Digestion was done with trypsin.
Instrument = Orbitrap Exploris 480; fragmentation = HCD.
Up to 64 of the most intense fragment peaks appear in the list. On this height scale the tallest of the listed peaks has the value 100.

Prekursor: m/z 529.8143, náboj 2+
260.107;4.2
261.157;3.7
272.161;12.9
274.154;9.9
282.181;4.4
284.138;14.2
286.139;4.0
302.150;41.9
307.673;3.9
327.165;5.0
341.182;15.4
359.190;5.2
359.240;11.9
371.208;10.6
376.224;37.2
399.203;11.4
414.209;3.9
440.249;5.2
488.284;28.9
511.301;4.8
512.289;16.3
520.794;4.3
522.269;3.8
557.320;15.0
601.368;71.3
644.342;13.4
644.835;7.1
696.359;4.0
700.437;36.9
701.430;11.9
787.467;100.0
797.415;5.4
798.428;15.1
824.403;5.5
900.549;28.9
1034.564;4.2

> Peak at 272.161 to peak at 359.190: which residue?
Observed 87.029, residue mass 87.032, matched to serine (S).

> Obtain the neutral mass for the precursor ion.
Take the m/z, subtract 1.00728, multiply what remains by 2, and you get 1057.614 Da.

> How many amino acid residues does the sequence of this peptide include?
It contains 10 residues.

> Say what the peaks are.
359.240 -> y3 +LAR | 488.284 -> y4 +E | 601.368 -> y5 +L | 700.437 -> y6 +V | 787.467 -> y7 +S | 900.549 -> y8 +L | 272.161 -> b3 +SAL | 359.190 -> b4 +S | 341.182 -> b4-H2O | 440.249 -> b5-H2O

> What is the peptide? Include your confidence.
SALSVLELAR - 99%

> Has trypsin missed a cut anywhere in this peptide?
It has none.

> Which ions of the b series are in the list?
b3 and b4.